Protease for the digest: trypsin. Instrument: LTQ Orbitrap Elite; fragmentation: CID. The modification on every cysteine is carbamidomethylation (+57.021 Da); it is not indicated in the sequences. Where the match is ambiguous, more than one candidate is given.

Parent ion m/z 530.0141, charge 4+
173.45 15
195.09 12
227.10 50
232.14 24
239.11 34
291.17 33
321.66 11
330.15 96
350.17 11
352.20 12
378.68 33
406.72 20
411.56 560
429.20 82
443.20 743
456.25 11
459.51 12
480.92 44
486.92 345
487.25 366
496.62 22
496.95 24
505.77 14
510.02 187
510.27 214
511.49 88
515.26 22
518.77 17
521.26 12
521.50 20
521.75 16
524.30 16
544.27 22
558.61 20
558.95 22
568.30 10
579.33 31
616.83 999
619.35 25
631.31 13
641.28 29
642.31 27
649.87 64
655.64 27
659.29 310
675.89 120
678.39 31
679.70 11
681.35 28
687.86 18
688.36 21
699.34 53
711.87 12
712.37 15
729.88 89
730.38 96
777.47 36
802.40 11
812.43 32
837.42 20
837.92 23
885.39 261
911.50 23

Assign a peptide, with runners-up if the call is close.
CRAVGDPEPVVHWVAPDGR, very strong

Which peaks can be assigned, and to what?
227.10 int PE, 232.14 y2, 330.15 b6^2, 378.68 b7^2, 411.56 y11^3, 443.20 b8^2, 486.92 y13^3, 487.25 y13^3 isotope, 515.26 y5, 518.77 y9^2, 544.27 b5, 558.61 b15^3, 558.95 b15^3 isotope, 568.30 y10^2, 616.83 y11^2, 641.28 b6-18, 659.29 b6, 681.35 y12^2, 729.88 y13^2, 730.38 y13^2 isotope, 837.42 b15^2, 837.92 b15^2 isotope, 885.39 b8

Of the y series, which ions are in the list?
y2, y5, y9, y10, y11, y12 and y13.

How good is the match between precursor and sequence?
m/z (calc) = 530.0141; error = 0.0 ppm.

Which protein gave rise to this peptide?
Leucine-rich repeat and fibronectin type III domain-containing protein 1 (Lrfn1, Q2WF71), residues 321 to 339.